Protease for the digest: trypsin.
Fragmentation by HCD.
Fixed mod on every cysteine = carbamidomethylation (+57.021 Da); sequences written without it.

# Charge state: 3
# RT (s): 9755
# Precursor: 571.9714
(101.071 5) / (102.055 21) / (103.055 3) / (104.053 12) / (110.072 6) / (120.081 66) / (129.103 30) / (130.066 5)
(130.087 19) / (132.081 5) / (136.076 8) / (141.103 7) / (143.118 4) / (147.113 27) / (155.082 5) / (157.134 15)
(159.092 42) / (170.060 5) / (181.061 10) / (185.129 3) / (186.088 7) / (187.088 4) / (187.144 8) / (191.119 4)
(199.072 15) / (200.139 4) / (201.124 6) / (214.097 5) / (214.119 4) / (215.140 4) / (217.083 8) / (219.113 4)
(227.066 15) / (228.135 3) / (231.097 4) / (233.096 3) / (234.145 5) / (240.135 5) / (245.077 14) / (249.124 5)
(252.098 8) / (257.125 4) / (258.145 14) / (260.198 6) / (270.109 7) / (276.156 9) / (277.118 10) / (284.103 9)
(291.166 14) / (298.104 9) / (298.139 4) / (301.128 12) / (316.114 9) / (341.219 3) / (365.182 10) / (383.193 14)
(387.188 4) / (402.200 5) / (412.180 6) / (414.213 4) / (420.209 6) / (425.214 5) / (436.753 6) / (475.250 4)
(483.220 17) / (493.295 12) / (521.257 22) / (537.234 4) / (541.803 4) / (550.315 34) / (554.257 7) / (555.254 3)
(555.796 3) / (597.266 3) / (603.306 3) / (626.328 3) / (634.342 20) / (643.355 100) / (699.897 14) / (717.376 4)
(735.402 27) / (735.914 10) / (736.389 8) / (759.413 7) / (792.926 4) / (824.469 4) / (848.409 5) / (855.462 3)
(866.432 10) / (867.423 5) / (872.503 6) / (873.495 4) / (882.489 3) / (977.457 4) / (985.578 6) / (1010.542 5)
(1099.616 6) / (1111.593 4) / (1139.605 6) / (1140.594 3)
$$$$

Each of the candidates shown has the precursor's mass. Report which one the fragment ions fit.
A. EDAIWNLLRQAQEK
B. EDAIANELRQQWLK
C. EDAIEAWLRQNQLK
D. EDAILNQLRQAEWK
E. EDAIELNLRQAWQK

Answer A: EDAIWNLLRQAQEK. A count of matched b and y ions gives 17 for A, 8 for B, 8 for C, 7 for D and 7 for E.

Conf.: firm, 99%
Peak labels:
* 643.355 = y10(2+)
* 159.092 = imm(W)
* 550.315 = y9(2+)
* 129.103 = y1-H2O
* 147.113 = y1
* 102.055 = a1
* 634.342 = y10-H2O(2+)
* 130.087 = y1-NH3
* 157.134 = internal AI-CO
* 227.066 = b2-H2O
* 258.145 = y2-H2O
* 245.077 = b2
* 699.897 = y11(2+)
* 493.295 = y8(2+)
* 301.128 = internal WN
* 316.114 = b3
* 276.156 = y2
* 298.104 = b3-H2O
* 217.083 = a2
* 759.413 = y6
* 985.578 = y8
* 872.503 = y7
* 436.753 = y7(2+)
* 1099.616 = y9
* 130.066 = y2-NH3(2+)
* 101.071 = imm(Q)
* 541.803 = y9-NH3(2+)
* 387.188 = y3-NH3
* 414.213 = internal IWN
* 200.139 = internal NL-CO
* 1111.593 = b9
* 475.250 = y4
* 792.926 = y13(2+)
* 855.462 = y7-NH3
* 597.266 = b5-H2O
* 603.306 = y5
* 341.219 = internal NLL
* 185.129 = internal AI
* 228.135 = internal NL